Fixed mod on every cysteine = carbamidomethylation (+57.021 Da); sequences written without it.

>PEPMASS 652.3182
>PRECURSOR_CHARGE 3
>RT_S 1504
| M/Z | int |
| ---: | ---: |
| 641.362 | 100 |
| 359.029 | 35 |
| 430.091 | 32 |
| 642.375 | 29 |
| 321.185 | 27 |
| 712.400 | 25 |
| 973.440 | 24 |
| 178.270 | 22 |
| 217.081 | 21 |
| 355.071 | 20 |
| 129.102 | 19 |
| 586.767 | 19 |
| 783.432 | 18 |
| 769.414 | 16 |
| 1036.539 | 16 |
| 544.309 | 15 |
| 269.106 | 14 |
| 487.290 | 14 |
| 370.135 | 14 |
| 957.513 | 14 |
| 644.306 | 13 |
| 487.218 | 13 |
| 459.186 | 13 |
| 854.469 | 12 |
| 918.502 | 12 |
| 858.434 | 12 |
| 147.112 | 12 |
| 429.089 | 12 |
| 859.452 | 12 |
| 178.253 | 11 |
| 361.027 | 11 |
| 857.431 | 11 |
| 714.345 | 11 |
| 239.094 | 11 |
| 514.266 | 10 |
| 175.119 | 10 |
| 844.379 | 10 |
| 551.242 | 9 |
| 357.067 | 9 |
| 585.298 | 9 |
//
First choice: (carb)-DTQAEKQEQAAAPGPAATK - possible
Marked peaks: 129.10 is y1-H2O+, 147.11 is y1+, 321.19 is y7++, 370.14 is b3-H2O+, 459.19 is b4+, 487.22 is b8++, 487.29 is y5+, 514.27 is internal KQEQ, 544.31 is y6+, 551.24 is b9++, 586.77 is b10++, 641.36 is y7+, 712.40 is y8+, 783.43 is y9+, 844.38 is b7+, 854.47 is y10+, 973.44 is b8+

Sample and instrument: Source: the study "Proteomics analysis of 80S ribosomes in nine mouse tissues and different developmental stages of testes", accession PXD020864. Sample organism: Mus musculus. The sample: material: brain; time: adult; extract: 80S ribosome (monosome) proteins. Enzyme: trypsin. Fragmentation was carried out by HCD, with Orbitrap Fusion Lumos as the instrument.